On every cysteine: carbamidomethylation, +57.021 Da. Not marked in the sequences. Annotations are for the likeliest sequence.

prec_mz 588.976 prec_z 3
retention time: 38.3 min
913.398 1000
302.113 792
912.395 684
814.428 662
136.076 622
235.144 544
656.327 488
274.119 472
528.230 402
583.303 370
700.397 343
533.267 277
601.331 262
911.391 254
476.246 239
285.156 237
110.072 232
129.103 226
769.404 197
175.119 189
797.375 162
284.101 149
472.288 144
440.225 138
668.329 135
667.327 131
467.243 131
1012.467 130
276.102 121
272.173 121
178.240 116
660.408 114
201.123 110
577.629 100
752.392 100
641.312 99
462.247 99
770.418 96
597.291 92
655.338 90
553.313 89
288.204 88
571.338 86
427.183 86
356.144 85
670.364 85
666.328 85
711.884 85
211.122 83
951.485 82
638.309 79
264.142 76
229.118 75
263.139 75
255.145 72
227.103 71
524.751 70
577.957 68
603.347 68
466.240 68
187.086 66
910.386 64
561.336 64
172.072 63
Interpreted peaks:
110.07,Imm-H
175.12,y1
211.12,b2-NH3
255.15,y2-NH3
272.17,y2
440.23,b4
467.24,b8-H2O²⁺
472.29,y4
476.25,b8²⁺
524.75,b9-NH3²⁺
533.27,b9²⁺
553.31,b5
583.30,precursor-NH3³⁺
601.33,y5
638.31,b11-H2O²⁺
700.40,y6
769.40,y13²⁺
814.43,b7
951.49,b8
Ranking:
#1 ARPDIFNHNVETVPR [0.99]
Mods: none | Elemental formula: C77H121N25O23 | Explained intensity: 30%

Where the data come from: The analysed material came from Moorella thermoacetica ATCC 39073. The sample: strain: ATCC 39073. Enzyme: trypsin. Instrument used: Orbitrap Fusion Lumos. Fragmentation used: HCD.